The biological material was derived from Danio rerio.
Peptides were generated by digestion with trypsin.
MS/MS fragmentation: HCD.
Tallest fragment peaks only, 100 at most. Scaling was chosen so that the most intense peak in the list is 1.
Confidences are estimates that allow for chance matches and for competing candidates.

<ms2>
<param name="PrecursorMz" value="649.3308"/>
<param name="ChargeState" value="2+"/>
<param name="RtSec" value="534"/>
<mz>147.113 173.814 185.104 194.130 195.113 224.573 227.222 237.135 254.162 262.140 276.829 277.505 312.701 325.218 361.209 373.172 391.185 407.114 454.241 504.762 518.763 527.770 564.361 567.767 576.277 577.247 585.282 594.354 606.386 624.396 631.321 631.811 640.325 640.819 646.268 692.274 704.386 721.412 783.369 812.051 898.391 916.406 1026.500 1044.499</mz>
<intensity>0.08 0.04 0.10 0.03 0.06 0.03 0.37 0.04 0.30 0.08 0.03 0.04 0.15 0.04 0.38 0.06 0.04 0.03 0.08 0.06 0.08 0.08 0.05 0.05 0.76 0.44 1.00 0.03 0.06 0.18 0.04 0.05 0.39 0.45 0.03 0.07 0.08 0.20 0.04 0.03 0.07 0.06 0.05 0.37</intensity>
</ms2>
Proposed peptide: PRPVRDGEEDK 0.99
Molecular formula: C53H88N18O20 | Theoretical neutral mass: 1296.6422 Da | Error: +3.7 ppm | Share of listed intensity explained: 60% | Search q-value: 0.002 | Protein: Y-box-binding protein 1 (ybx1, B5DE31) | Protein's organism: Danio rerio | Observed mass: 1296.647 Da | Stretches of unproven order: P1-R2, P3-R5, G7-E8
Annotated peaks:
  576.277 b10^2
  640.819 precursor-NH3^2
  577.247 y5
  640.325 precursor-H2O^2
  361.209 b6^2
  1044.499 y9
  254.162 b2
  721.412 b6
  518.763 b9^2
  147.113 y1
  262.140 y2
  454.241 b8^2
  704.386 b6-NH3
  692.274 y6
  606.386 b5
  373.172 y3-H2O
  567.767 b10-NH3^2
  391.185 y3
  237.135 b2-NH3